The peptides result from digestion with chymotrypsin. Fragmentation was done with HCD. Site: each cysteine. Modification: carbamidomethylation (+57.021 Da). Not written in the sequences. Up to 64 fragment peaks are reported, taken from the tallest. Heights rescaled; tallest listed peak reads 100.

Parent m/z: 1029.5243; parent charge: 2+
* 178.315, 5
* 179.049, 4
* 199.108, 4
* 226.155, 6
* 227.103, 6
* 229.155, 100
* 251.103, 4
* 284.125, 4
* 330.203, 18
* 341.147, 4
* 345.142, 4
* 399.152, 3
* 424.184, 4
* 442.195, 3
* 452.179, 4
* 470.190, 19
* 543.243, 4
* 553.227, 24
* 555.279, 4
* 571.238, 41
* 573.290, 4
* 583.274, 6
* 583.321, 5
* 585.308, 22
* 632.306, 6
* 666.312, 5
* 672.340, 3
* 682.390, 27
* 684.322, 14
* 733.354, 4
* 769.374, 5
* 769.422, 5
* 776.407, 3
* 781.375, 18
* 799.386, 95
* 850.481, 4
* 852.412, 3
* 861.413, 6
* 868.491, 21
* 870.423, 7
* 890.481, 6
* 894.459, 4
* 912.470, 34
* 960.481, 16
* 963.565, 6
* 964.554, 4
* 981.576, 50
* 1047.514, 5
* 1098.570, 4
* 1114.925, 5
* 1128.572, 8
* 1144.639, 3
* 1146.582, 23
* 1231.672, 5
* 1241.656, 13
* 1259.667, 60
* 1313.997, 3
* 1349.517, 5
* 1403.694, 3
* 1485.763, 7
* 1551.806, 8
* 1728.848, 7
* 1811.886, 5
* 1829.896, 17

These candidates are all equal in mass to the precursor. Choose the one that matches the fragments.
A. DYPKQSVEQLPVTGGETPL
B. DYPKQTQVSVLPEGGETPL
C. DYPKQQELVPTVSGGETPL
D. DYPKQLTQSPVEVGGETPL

Pick B, DYPKQTQVSVLPEGGETPL. Counting the matched b and y ions gives 8 for A, 17 for B, 8 for C and 8 for D.

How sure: near certain
Marked peaks: 229.155 [y2], 330.203 [y3], 573.290 [y6], 799.386 [y8], 912.470 [y9], 1098.570 [y11], 890.481 [y17++], 632.306 [b5], 733.354 [b6], 861.413 [b7], 960.481 [b8], 1047.514 [b9], 1146.582 [b10], 1259.667 [b11], 1485.763 [b13], 1728.848 [b16], 1829.896 [b17], 555.279 [y6-H2O], 684.322 [y7-H2O], 781.375 [y8-H2O], 894.459 [y9-H2O], 1128.572 [b10-H2O], 1241.656 [b11-H2O], 1811.886 [b17-H2O], 251.103 [a2], 1231.672 [a11], 199.108 [internal-TP], 226.155 [internal-PK], 227.103 [internal-PE], 284.125 [internal-PEG], 341.147 [internal-PEGG], 345.142 [internal-GGET], 470.190 [internal-PEGGE], 571.238 [internal-PEGGET], 583.321 [internal-PKQTQ], 682.390 [internal-PKQTQV]